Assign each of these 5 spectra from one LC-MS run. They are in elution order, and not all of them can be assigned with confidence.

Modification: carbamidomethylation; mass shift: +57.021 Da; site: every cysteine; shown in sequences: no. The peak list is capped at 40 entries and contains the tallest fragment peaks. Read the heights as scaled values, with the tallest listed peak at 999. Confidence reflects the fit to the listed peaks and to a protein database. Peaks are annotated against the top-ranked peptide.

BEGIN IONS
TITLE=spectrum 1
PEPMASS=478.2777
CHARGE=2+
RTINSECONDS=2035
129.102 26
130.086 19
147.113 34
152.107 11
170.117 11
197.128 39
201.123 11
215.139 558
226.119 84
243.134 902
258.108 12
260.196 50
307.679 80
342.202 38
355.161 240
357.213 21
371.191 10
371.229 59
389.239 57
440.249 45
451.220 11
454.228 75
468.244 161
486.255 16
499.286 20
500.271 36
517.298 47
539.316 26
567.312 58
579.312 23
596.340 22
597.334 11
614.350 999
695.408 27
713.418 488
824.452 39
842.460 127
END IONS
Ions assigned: 147.113: y(1), 260.196: y(2), 389.239: y(3), 517.298: y(4), 614.350: y(5), 307.679: y(5)(2+), 713.418: y(6), 357.213: y(6)(2+), 842.460: y(7), 243.134: b(2), 342.202: b(3), 567.312: b(5), 129.102: y(1)-H2O, 130.086: y(1)-NH3, 371.229: y(3)-H2O, 499.286: y(4)-H2O, 500.271: y(4)-NH3, 596.340: y(5)-H2O, 695.408: y(6)-H2O, 824.452: y(7)-H2O, 215.139: a(2), 539.316: a(5), 197.128: VP internal, 226.119: PQ internal, 258.108: QE internal, 355.161: PQE internal, 371.191: QEI internal, 454.228: EVPQ internal, 468.244: PQEI internal
Match: LEVPQEIK (confidence 99%)
Mass error: +2.4 ppm

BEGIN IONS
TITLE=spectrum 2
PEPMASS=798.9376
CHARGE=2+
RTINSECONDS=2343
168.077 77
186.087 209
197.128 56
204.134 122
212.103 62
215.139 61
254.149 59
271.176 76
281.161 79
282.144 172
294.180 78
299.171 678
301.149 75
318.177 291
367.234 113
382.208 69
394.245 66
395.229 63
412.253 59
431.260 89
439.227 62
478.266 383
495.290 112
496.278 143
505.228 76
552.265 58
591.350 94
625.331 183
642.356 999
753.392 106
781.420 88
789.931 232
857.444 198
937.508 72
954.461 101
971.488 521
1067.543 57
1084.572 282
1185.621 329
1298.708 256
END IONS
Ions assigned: 204.134: y(2), 318.177: y(3), 431.260: y(4), 642.356: y(6), 857.444: y(8), 971.488: y(9), 1084.572: y(10), 1185.621: y(11), 1298.708: y(12), 186.087: b(2), 299.171: b(3), 412.253: b(4), 301.149: y(3)-NH3, 625.331: y(6)-NH3, 753.392: y(7)-NH3, 954.461: y(9)-NH3, 1067.543: y(10)-NH3, 168.077: b(2)-H2O, 281.161: b(3)-H2O, 282.144: b(3)-NH3, 394.245: b(4)-H2O, 395.229: b(4)-NH3, 495.290: b(5)-H2O, 496.278: b(5)-NH3, 937.508: b(9)-H2O, 271.176: a(3), 789.931: precursor-H2O(2+), 197.128: LT-H2O internal, 212.103: PN internal, 215.139: LT internal, 439.227: PNIN internal
Match: QGILTINSQPNINGK (confidence 99%)
Mass error: -1.5 ppm

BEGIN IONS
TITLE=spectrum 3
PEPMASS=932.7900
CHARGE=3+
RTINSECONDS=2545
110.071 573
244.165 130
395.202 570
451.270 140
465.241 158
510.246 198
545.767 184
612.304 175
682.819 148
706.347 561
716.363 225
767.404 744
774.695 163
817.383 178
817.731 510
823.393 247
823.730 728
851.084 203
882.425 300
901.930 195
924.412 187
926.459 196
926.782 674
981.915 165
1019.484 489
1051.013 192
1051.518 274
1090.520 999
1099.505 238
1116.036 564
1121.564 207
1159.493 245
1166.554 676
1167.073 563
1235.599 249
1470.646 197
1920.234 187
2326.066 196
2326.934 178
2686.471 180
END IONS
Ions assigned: 451.270: y(3), 767.404: y(7), 882.425: y(8), 1019.484: y(9), 510.246: y(9)(2+), 1090.520: y(10), 545.767: y(10)(2+), 716.363: y(13)(2+), 901.930: y(16)(2+), 1051.013: y(19)(2+), 823.393: y(22)(3+), 465.241: b(4), 1121.564: b(10), 1235.599: b(11), 682.819: b(12)(2+), 926.459: precursor-H2O(3+), 926.782: precursor-NH3(3+), 110.071: immonium H, 823.730: y(22)(3+) isotope, 1051.518: y(19)(2+) isotope
Match: DLVHTEGQLQNEEIVAHDGSATYLR picked at isotope +1 (confidence 70%); DLVHTEGQLQN[Deamidated]EEIVAHDGSATYLR (confidence 10%); DLVHTEGQ[Deamidated]LQNEEIVAHDGSATYLR (confidence 5%)

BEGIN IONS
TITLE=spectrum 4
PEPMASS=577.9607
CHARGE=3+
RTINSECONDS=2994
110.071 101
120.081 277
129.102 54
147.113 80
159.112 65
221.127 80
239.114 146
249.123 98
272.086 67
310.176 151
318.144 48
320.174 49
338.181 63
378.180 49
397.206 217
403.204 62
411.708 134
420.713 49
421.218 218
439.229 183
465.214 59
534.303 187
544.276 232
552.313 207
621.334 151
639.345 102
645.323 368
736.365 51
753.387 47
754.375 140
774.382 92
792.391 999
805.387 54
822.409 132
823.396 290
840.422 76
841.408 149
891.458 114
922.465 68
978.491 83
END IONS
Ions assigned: 147.113: y(1), 310.176: y(2), 397.206: y(3), 544.276: y(4), 645.323: y(5), 792.391: y(6), 891.458: y(7), 978.491: y(8), 239.114: b(2), 338.181: b(3), 439.229: b(4), 552.313: b(5), 639.345: b(6), 320.174: b(6)(2+), 753.387: b(7), 840.422: b(8), 420.713: b(8)(2+), 129.102: y(1)-H2O, 774.382: y(6)-H2O, 421.218: b(4)-H2O, 534.303: b(5)-H2O, 621.334: b(6)-H2O, 736.365: b(7)-NH3, 822.409: b(8)-H2O, 823.396: b(8)-NH3, 411.708: b(8)-H2O(2+), 922.465: b(9)-NH3, 221.127: FT-CO internal, 249.123: FT internal, 110.071: immonium H, 120.081: immonium F
Match: HTVTLSNSVFTFSYK picked at isotope +1 (confidence 65%); HTVTLSN[Deamidated]SVFTFSYK (confidence 25%)
A deamidated peptide is hard to tell from a heavier isotope of the unmodified one.

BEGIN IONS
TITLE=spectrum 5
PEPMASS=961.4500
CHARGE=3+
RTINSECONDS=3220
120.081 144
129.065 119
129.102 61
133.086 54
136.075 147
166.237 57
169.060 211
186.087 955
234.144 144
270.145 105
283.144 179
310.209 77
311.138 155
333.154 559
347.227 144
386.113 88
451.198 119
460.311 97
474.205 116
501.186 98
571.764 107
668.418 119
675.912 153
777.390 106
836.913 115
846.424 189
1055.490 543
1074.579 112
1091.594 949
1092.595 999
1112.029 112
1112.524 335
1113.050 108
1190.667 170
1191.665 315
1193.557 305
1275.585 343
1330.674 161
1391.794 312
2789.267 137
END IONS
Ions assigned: 234.144: y(2), 347.227: y(3), 460.311: y(4), 846.424: y(14)(2+), 1055.490: y(18)(2+), 1112.029: y(19)(2+), 1193.557: y(20)(2+), 186.087: b(2), 333.154: b(3), 129.102: y(1)-H2O, 169.060: b(2)-NH3, 120.081: immonium F, 136.075: immonium Y, 1112.524: y(19)(2+) isotope
Match: GQFYYISDDTPHQSYDNLNYILSK picked at isotope +1 (confidence 90%)

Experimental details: Taxonomy: Homo sapiens. Digestion enzyme: trypsin. Fragmentation mode: HCD.